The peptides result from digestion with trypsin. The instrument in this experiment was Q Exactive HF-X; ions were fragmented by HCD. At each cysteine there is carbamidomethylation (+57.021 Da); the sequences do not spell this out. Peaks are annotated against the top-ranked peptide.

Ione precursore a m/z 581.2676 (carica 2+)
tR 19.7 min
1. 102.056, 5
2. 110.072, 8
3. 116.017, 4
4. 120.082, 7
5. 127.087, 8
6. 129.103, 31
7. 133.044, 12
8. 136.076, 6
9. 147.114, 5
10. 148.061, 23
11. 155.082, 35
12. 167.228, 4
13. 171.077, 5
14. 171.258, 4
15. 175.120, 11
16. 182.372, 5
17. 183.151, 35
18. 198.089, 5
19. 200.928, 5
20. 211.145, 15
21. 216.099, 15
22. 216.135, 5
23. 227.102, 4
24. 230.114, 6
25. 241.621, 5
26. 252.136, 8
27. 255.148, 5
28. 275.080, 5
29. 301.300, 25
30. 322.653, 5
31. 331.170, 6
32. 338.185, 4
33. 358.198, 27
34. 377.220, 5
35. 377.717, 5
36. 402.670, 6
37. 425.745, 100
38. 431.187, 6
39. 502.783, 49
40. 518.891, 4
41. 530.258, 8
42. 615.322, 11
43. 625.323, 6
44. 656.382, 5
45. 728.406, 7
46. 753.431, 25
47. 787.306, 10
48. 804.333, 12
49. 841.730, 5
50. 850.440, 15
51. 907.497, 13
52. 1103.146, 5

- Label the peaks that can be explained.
  358.198: y3
148.061: y1
216.099: b2
133.044: immonium C(cam)
804.333: b7
787.306: b7-NH3
530.258: b5
431.187: b4
102.056: immonium E
198.089: b2-H2O

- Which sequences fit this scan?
  TNTNVNCPIE
Confidence: very strong

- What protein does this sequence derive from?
  Fibronectin (FN1, P02751), residues 2452 to 2461.

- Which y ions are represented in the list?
  y1 and y3.

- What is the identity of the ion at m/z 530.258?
  You are looking at b5 at m/z 530.258, which corresponds to the first 5 residues (TNTNV), charge 1+.

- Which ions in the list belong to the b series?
  b2, b4, b5 and b7.